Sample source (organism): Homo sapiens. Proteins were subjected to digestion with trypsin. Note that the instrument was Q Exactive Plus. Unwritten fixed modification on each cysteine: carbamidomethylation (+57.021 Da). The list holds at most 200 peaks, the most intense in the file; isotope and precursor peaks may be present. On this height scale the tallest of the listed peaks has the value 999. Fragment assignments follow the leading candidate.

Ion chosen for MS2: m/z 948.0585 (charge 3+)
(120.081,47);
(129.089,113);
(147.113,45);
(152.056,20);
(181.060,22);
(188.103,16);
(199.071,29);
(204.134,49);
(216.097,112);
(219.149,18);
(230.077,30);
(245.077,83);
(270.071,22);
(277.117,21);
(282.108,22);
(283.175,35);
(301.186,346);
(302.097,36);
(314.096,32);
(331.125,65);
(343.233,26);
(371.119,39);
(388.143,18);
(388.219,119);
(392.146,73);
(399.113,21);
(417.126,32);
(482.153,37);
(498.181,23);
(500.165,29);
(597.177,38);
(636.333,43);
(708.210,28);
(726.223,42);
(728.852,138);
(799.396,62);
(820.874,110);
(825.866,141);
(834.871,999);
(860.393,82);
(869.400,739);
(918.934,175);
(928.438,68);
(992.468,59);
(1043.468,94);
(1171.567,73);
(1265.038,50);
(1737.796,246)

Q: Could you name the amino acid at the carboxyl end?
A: K, that is, lysine.

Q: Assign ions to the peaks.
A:
y1 147.113
y2 204.134
y3 301.186
y4 388.219
y6 636.333
y7 799.396
y8 928.438
y9 1043.468
y10 1171.567
y13^2+ 728.852
b2 216.097
b3 331.125
b4 388.143
y3-18 283.175
y15-98^2+ 820.874
y16-98 1737.796
y16-98^2+ 869.400
y17-98^2+ 918.934
y18-98^2+ 992.468
y23-98^2+ 1265.038
b2-17 199.071
b3-17 314.096
b4-17 371.119
b5-17 500.165
a2 188.103
int(ND) 230.077
int(ED) 245.077
int(EF) 277.117
int(DGE) 302.097
int(DEF) 392.146
int(DGED) 417.126
Imm-F 120.081

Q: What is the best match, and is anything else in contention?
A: TNDGEDEFVPS[+79.9663]DGLDKDEYTFSPGK [99%]